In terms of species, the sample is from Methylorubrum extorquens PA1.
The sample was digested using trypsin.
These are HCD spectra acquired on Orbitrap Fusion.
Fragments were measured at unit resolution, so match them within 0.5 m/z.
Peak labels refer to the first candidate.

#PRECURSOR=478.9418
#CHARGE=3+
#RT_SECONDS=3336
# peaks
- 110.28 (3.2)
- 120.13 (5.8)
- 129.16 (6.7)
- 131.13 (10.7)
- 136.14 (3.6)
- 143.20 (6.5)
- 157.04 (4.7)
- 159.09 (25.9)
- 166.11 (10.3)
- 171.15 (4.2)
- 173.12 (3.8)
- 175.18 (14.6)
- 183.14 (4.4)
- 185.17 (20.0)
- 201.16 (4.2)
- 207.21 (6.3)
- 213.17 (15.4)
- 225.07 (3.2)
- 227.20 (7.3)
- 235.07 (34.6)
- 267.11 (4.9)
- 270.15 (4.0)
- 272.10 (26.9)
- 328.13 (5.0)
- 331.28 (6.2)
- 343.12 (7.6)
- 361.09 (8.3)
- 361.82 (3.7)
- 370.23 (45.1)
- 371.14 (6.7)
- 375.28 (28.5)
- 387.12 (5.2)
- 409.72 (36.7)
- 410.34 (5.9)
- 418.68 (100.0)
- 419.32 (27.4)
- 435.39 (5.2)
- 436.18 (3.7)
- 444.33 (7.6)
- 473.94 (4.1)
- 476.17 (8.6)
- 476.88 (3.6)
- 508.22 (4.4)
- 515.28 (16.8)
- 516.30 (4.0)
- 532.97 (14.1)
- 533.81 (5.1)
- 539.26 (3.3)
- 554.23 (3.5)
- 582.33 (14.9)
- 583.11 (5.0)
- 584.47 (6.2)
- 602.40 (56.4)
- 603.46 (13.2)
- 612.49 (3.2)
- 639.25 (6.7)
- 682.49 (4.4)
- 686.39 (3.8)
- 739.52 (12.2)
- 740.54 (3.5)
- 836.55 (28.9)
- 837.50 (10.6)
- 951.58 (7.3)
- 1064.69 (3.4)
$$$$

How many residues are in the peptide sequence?
Residue count: 14.

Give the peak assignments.
y1 +R = 175.18, y3 +GV = 331.28, y3 2+ = 166.11, y4 +I = 444.33, y5 +A = 515.28, y6 +S = 602.40, y7 +H = 739.52, y7 2+ = 370.23, y8 +P = 836.55, y8 2+ = 418.68, y9 +D = 951.58, y9 2+ = 476.17, y10 +L = 1064.69, y10 2+ = 532.97, y11 2+ +V = 582.33, b2 +TG = 159.09, b3 +L = 272.10, y6-H2O = 584.47, y8-H2O 2+ = 409.72, a2 = 131.13, y5 M+1 = 516.30, y6 M+1 = 603.46, y7 M+1 = 740.54, y8 M+1 = 837.50

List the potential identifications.
TGLVLDPHSAIGVR, 0.99

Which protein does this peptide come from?
Threonine synthase (BK022_13840, A0A1S1P8E9), residues 379 to 392 (shared; other genes: 2).

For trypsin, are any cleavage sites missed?
Missed sites: 0.

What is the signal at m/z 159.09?
m/z 159.09 is b2: the first 2 residues (TG), charge 1+.

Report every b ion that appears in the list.
b2 and b3.